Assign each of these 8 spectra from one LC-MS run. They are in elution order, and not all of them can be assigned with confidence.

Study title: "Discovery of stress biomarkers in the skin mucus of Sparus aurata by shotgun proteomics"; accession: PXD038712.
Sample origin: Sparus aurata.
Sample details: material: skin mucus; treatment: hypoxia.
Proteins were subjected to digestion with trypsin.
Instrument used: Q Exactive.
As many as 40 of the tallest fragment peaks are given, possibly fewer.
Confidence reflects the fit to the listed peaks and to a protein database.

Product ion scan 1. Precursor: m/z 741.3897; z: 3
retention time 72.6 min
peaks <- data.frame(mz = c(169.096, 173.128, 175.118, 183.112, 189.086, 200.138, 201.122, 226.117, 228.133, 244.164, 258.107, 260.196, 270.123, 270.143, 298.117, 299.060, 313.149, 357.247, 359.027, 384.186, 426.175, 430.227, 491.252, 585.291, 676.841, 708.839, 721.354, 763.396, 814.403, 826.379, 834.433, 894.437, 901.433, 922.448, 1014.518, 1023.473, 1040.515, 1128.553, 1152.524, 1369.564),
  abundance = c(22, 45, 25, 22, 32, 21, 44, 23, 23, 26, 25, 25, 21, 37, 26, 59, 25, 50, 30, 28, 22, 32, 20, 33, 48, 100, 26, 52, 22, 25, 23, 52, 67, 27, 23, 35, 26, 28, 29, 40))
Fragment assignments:
y7+: 814.403
y8+: 901.433
y9+: 1014.518
y10+: 1128.553
b2+: 189.086
b9++: 491.252
b3-H2O+: 270.143
b6-NH3+: 585.291
b7-H2O+: 721.354
ID: STVADKHELLNLSSSNHLEK
How sure: 0.90
From protein: Eukaryotic translation initiation factor 3 subunit H (EIF3H, A0A671X6M8)

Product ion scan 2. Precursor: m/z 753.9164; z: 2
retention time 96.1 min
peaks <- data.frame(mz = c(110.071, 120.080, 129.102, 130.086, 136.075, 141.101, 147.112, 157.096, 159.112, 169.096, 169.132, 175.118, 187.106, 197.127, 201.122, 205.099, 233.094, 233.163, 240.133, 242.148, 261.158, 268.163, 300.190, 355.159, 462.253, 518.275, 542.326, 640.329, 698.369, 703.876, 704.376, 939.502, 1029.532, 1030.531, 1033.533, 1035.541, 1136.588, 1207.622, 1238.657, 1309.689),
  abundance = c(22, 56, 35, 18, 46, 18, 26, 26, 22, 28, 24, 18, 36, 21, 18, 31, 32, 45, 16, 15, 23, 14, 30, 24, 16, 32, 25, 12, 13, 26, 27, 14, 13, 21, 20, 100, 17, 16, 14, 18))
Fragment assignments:
y1+: 175.118
y5+: 640.329
y9+: 1035.541
y9++: 518.275
y10+: 1136.588
y11+: 1207.622
b2+: 187.106
b3+: 300.190
b2-H2O+: 169.096
a2+: 159.112
H immonium: 110.071
ID: SVLATPGQLHAAWR
How sure: 0.90

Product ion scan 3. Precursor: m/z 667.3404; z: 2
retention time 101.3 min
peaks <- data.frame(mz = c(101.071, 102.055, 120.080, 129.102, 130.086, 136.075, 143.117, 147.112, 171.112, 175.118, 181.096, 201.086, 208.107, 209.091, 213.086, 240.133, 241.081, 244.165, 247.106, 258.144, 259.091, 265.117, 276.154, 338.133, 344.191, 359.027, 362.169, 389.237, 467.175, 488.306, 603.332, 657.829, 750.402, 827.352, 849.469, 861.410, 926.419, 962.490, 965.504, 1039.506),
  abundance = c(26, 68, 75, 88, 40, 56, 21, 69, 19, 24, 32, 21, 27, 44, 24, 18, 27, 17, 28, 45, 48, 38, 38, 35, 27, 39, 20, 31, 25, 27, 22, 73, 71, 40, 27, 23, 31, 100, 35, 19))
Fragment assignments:
y1+: 147.112
y2+: 276.154
y3+: 389.237
y4+: 488.306
y5+: 603.332
y6+: 750.402
y7+: 849.469
y1-H2O+: 129.102
y1-NH3+: 130.086
y2-H2O+: 258.144
b2-H2O+: 208.107
b2-NH3+: 209.091
b3-NH3+: 338.133
b4-NH3+: 467.175
b7-H2O+: 827.352
b8-H2O+: 926.419
b9-H2O+: 1039.506
a1+: 101.071
precursor-H2O++: 657.829
int(EE-H2O): 241.081
int(EE): 259.091
int(VFD): 362.169
E immonium: 102.055
F immonium: 120.080
ID: QPEEVFDVLEK with an M+1 precursor
How sure: 0.90

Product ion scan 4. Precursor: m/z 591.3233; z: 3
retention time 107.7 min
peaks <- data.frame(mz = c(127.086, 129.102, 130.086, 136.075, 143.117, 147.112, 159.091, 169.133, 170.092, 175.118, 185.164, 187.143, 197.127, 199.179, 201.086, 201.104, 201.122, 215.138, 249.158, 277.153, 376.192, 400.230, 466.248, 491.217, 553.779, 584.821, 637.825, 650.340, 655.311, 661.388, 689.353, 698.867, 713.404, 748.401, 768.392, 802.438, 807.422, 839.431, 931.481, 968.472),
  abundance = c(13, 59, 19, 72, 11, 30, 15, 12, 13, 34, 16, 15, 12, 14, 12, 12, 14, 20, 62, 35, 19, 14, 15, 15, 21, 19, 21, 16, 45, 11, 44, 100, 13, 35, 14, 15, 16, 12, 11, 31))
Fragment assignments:
y1+: 175.118
y6+: 713.404
y10++: 584.821
y11++: 650.340
y12++: 698.867
y12+++: 466.248
y13++: 748.401
b2+: 277.153
a2+: 249.158
Y immonium: 136.075
ID: YIVPMIQVDGERVPR
How sure: 0.90
From protein: alcohol dehydrogenase (NADP(+)) (AKR1A1, A0A671UXD9)
Looks chimeric with: NRSPAEIAELVVDNSR, 3+, precursor 590.64. Ions: y3+ 376.192, y4+ 491.217, b6+ 655.311, y6+ 689.353, b7+ 768.392, y7+ 802.438, b8+ 839.431, y8+ 931.481, b9+ 968.472

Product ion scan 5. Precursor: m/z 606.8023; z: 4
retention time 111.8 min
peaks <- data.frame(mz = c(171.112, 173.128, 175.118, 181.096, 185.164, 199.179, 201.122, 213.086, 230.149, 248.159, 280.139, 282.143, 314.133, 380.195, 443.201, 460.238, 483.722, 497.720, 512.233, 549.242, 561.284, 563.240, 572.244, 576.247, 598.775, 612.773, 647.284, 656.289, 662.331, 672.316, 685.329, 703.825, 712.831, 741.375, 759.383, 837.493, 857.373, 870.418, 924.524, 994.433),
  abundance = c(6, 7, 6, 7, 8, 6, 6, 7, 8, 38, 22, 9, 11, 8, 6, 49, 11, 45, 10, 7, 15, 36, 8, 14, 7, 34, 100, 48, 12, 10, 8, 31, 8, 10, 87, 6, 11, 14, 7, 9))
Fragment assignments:
y2+: 248.159
y4+: 460.238
y5+: 561.284
y6+: 662.331
y7+: 759.383
y7++: 380.195
b3+: 280.139
b4+: 443.201
b5+: 572.244
b6+: 685.329
b8+: 857.373
b9+: 994.433
b9++: 497.720
b10++: 563.240
b11++: 612.773
b12++: 656.289
b13++: 712.831
y2-H2O+: 230.149
y7-H2O+: 741.375
b12-H2O++: 647.284
b13-H2O++: 703.825
int(IG): 171.112
int(SL-CO): 173.128
int(SL): 201.122
int(PD): 213.086
int(TPD): 314.133
int(PTTPD): 512.233
ID: AAHYEIGDHMVSLIQPTTPDTK
How sure: 0.99
From protein: Alpha-2-macroglobulin bait region domain-containing protein (LOC115568978, A0A671UBV1)

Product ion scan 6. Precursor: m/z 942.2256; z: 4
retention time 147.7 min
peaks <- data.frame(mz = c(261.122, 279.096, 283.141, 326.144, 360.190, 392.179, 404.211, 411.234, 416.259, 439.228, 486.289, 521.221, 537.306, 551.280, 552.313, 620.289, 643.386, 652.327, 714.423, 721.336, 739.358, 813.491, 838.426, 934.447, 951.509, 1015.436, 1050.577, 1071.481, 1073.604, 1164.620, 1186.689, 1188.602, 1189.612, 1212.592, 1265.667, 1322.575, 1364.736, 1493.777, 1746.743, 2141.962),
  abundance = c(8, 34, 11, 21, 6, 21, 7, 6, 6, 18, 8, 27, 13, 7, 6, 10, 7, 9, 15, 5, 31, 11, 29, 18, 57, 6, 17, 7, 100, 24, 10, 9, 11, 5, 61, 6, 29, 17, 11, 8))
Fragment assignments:
y4+: 416.259
y6+: 643.386
y7+: 714.423
y8+: 813.491
y10+: 1073.604
y10++: 537.306
y11+: 1186.689
b16+: 1746.743
b20+: 2141.962
b20++: 1071.481
a2+: 283.141
int(PNN): 326.144
int(PYV): 360.190
int(IPNN): 439.228
int(PNNLL): 552.313
ID: YFNPIGAHC[Carbamidomethyl]SGQIGEDPQGIPNNLLPYVAQVAIGR
How sure: 0.60

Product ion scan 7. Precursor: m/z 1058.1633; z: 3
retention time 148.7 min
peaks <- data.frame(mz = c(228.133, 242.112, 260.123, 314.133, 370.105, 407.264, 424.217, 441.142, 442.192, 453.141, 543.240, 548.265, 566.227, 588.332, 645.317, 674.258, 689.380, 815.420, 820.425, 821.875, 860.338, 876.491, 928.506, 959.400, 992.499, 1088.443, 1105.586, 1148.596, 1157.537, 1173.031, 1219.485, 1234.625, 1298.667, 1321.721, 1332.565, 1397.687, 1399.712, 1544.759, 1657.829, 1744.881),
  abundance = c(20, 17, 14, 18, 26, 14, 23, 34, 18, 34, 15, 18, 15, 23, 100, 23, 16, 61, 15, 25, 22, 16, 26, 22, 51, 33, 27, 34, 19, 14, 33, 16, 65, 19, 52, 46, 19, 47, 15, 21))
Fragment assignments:
y5+: 548.265
y6+: 645.317
y8+: 815.420
y9+: 928.506
y12+: 1298.667
y13+: 1399.712
b5+: 674.258
b6+: 860.338
b7+: 959.400
b8+: 1088.443
b9+: 1219.485
b10+: 1332.565
int(PDT): 314.133
int(PDTQ): 442.192
int(PDTQT): 543.240
ID: EEFMHWVEMLPDTQTPSWLGLPSNAEK
How sure: 0.90
From protein: Cytoplasmic dynein 1 heavy chain 1 (DYNC1H1, A0A671V6I0)

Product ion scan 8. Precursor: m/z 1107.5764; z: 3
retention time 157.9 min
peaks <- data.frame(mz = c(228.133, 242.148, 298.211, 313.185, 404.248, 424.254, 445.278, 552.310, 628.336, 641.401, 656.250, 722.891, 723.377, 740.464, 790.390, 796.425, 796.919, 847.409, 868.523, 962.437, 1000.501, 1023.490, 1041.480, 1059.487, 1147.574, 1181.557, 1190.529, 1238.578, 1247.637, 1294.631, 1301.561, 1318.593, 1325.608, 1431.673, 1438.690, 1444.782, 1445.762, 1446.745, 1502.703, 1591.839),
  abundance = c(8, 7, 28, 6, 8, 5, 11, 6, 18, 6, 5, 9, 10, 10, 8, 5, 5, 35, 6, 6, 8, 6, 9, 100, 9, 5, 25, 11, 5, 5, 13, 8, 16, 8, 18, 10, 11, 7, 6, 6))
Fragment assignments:
y4+: 404.248
y8+: 790.390
y9+: 847.409
y10+: 962.437
y11+: 1059.487
y12+: 1190.529
y13+: 1318.593
y14+: 1431.673
y15+: 1502.703
y27++: 1438.690
b3+: 298.211
b4+: 445.278
b6+: 641.401
b7+: 740.464
b8+: 868.523
b13+: 1444.782
b14+: 1591.839
y11-H2O+: 1041.480
y13-NH3+: 1301.561
int(VQ): 228.133
int(LQ): 242.148
int(QAL): 313.185
int(PVVQ): 424.254
int(PVVQQ): 552.310
ID: ALIFPVVQQFTEAFVQALQMPDGPSSDSGLK
How sure: 0.90
From protein: Importin 9 (IPO9, A0A671XL07)
Looks chimeric with: DLYANTVLSGGTTMYPGIADR, 2+, precursor 1108.04. Ions: y6+ 628.336, y9+ 1023.490, y11+ 1181.557, y12+ 1238.578, y13+ 1325.608